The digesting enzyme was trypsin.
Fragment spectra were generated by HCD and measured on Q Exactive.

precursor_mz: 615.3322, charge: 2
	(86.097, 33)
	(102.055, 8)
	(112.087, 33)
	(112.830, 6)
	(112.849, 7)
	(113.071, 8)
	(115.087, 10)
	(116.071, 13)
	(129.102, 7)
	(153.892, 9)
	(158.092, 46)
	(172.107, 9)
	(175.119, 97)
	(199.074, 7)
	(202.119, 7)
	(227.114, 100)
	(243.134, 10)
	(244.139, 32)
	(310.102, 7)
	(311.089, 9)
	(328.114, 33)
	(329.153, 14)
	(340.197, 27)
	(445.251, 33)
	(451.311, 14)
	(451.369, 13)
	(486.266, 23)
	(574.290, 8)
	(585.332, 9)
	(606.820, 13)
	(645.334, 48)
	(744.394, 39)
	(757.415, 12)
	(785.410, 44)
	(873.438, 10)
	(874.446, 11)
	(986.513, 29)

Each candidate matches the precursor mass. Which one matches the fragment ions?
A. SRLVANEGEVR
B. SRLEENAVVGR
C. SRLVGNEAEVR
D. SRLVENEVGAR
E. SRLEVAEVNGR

Best fit: E
Matching the b and y ions to the spectrum gives 4 for A, 6 for B, 4 for C, 6 for D and 11 for E.

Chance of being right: 99%
What each peak is:
- 175.119: y1
- 445.251: y4
- 574.290: y5
- 645.334: y6
- 744.394: y7
- 873.438: y8
- 986.513: y9
- 244.139: b2
- 486.266: b4
- 585.332: b5
- 785.410: b7
- 158.092: y1-NH3
- 329.153: y3-NH3
- 227.114: b2-NH3
- 340.197: b3-NH3
- 757.415: a7
- 606.820: prec-NH3(2+)
- 243.134: internal LE
- 86.097: imm(L/I)
- 102.055: imm(E)
- 112.087: imm(R-NH3)
- 874.446: y8+i